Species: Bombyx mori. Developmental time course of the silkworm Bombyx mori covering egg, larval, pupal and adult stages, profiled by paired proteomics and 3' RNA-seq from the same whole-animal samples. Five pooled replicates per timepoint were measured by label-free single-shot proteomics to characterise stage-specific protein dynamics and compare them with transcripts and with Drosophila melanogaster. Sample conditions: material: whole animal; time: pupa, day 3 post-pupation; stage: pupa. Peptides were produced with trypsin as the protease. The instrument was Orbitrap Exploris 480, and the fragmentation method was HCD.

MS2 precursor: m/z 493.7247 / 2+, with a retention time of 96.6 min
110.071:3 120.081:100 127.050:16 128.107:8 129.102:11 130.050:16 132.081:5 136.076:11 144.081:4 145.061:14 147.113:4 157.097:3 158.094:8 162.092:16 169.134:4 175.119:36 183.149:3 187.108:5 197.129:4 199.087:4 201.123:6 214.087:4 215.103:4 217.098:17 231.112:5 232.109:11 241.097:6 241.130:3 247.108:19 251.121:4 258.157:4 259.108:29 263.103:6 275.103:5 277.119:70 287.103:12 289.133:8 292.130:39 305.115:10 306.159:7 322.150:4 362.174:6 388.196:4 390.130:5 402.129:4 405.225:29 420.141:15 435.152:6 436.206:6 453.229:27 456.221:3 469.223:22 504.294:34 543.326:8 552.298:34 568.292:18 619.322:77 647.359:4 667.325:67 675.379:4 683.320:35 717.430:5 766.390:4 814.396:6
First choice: [Carbamidomethyl]-DFDVFMR
Confidence: 0.80
Runners-up: D[Carbamidomethyl]FDVFMR 0.10
Observed mass: 985.435 Da
Peaks accounted for (top candidate):
110.071 3 ?
120.081 100 imm. F
127.050 16 ?
128.107 8 ?
129.102 11 ?
130.050 16 ?
132.081 5 ?
136.076 11 ?
144.081 4 ?
145.061 14 a1
147.113 4 ?
157.097 3 ?
158.094 8 y1-NH3
162.092 16 ?
169.134 4 ?
175.119 36 y1
183.149 3 ?
187.108 5 ?
197.129 4 ?
199.087 4 ?
201.123 6 ?
214.087 4 ?
215.103 4 ?
217.098 17 ?
231.112 5 ?
232.109 11 ?
241.097 6 ?
241.130 3 ?
247.108 19 ?
251.121 4 ?
258.157 4 ?
259.108 29 ?
263.103 6 ?
275.103 5 ?
277.119 70 ?
287.103 12 ?
289.133 8 y2-NH3
292.130 39 a2
305.115 10 ?
306.159 7 y2
322.150 4 ?
362.174 6 int FDV
388.196 4 ?
390.130 5 ?
402.129 4 ?
405.225 29 ?
420.141 15 ?
435.152 6 b3
436.206 6 y3-NH3
453.229 27 y3
456.221 3 ?
469.223 22 ?
504.294 34 ?
543.326 8 ?
552.298 34 y4
568.292 18 ?
619.322 77 ?
647.359 4 ?
667.325 67 y5
675.379 4 ?
683.320 35 ?
717.430 5 ?
766.390 4 ?
814.396 6 y6